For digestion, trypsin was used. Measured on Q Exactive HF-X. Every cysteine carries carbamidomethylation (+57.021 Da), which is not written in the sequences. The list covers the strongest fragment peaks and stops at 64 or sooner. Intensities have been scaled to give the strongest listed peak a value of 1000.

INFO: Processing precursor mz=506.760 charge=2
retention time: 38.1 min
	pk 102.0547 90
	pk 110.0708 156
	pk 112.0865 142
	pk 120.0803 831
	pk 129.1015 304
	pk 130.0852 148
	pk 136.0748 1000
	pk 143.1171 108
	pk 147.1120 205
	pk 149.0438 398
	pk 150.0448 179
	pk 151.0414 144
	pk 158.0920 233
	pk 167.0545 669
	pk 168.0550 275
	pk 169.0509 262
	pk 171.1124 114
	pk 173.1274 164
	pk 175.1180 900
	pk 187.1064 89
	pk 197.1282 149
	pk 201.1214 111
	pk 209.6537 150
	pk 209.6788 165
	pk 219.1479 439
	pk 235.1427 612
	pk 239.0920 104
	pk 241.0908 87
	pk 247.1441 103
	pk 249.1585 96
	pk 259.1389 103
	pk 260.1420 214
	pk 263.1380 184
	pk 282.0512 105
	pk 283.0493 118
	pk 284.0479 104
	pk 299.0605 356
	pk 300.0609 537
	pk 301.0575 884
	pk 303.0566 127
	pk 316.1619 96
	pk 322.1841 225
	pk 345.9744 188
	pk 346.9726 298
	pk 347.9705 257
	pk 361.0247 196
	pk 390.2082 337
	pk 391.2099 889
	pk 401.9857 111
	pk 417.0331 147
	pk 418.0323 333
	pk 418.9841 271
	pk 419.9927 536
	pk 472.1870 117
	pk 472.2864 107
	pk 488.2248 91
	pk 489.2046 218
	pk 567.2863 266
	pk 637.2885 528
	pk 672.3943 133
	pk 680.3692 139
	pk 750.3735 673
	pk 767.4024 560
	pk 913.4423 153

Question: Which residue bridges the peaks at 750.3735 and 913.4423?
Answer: The distance between the peaks is 163.0688, which fits the residue mass of tyrosine (Y), 163.0633.

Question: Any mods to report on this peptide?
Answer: Negative.

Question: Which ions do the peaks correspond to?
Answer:
102.0547 imm. E
112.0865 imm. R-NH3
120.0803 imm. F
136.0748 imm. Y
158.0920 y1-NH3
175.1180 y1
235.1427 a2
263.1380 b2
322.1841 y2
637.2885 y5
750.3735 y6
913.4423 y7

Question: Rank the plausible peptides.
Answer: VYLGEEFR
Conf.: secure, 99%

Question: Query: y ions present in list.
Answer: y1, y2, y5, y6 and y7.

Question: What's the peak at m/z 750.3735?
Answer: The peak at m/z 750.3735 belongs to y6, i.e. the last 6 residues (LGEEFR), charge 1+.

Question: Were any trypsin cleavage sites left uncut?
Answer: Zero missed sites.

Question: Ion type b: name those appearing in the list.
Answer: b2.